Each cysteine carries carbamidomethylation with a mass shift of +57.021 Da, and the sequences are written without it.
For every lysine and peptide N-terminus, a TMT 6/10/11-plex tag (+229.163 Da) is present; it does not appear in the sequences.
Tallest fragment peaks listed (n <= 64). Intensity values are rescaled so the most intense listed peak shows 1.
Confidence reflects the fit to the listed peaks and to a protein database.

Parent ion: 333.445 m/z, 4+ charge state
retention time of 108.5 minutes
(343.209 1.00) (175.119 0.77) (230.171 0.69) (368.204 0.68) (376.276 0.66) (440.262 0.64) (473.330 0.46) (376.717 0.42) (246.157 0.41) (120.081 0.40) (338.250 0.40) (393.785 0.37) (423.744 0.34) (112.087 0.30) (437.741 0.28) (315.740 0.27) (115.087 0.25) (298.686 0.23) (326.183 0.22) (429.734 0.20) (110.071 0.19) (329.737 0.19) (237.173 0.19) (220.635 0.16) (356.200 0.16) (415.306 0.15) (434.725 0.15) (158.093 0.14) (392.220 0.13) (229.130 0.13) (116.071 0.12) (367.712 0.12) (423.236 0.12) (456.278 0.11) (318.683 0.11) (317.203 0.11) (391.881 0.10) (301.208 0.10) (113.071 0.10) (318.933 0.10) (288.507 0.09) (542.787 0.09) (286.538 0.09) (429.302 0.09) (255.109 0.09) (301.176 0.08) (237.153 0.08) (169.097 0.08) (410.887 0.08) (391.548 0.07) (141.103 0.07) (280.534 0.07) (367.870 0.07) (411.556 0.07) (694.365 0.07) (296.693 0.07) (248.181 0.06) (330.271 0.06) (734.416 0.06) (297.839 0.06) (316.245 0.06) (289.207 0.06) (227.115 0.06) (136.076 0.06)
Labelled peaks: 175.119 y1, 246.157 y2, 343.209 y3, 440.262 y4, 220.635 y4^2, 298.686 y5^2, 356.200 y6^2, 429.734 y7^2, 317.203 b1, 237.153 b2^2, 368.204 b4^2, 297.839 b5^3, 158.093 y1-NH3, 229.130 y2-NH3, 326.183 y3-NH3, 423.236 y4-NH3, 694.365 y6-NH3, 456.278 b2-NH3, 437.741 b5-NH3^2, 289.207 a1, 141.103 internal PA-CO, 169.097 internal PA, 112.087 immonium R-NH3, 120.081 immonium F, 230.171 whole tag
Leading candidate: SRFDRPPAR 99%
Elemental formula: C55[13C]4H96N19[15N]O15
Bonds covered: 8 of 8
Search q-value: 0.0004
Protein: Serine/arginine-rich splicing factor 7 (Srsf7, Q8BL97)
Observed mass: 1329.751 Da
Order not shown by the fragments: none

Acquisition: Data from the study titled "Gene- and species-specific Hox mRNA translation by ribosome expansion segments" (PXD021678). Sample species: Mus musculus. Enzymatic digestion was performed using trypsin. Peptides were fragmented with HCD and the spectra were recorded on LTQ Orbitrap Elite.